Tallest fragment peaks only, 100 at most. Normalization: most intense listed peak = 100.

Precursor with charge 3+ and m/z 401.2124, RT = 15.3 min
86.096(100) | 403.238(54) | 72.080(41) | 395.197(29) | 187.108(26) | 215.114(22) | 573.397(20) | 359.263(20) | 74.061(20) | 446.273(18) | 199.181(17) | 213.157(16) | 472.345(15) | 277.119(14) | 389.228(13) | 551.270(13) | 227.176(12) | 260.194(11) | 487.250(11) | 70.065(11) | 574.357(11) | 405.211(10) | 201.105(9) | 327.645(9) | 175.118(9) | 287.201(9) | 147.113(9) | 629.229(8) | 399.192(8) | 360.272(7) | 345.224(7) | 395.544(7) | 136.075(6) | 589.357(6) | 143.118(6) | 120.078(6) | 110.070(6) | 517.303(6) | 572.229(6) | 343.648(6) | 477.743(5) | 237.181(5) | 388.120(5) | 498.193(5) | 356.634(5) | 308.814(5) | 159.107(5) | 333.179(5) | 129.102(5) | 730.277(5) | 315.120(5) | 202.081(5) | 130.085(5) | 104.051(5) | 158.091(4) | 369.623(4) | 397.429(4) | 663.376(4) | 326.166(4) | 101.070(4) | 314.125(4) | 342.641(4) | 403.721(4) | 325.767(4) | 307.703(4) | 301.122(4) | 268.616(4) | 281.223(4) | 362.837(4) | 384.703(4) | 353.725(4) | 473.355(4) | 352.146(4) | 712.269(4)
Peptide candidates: {"GSHSEMTIVLK": "99%"}
Chemical formula: C51H88N14O17S | Mass error: -1.6 ppm | Order not shown by the fragments: G1-E5
Matched peaks:
imm(V)	72.080
y1++	74.061
imm(L/I)	86.096
imm(M)	104.051
imm(H)	110.070
y1-H2O+	129.102
y1-NH3+	130.085
y1+	147.113
y2+	260.194
y5++	287.201
b6++	315.120
b7-H2O++	356.634
y3+	359.263
precursor-NH3+++	395.544
y4+	472.345
b5+	498.193
y5+	573.397
b6+	629.229
b7-H2O+	712.269
b7+	730.277

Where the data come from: Sampled organism(s): Methylotuvimicrobium alcaliphilum 20Z. Sample conditions: material: cells; medium: Pi medium with methane. The sample was digested using trypsin. Measured on 6550 iFunnel Q-TOF LC/MS.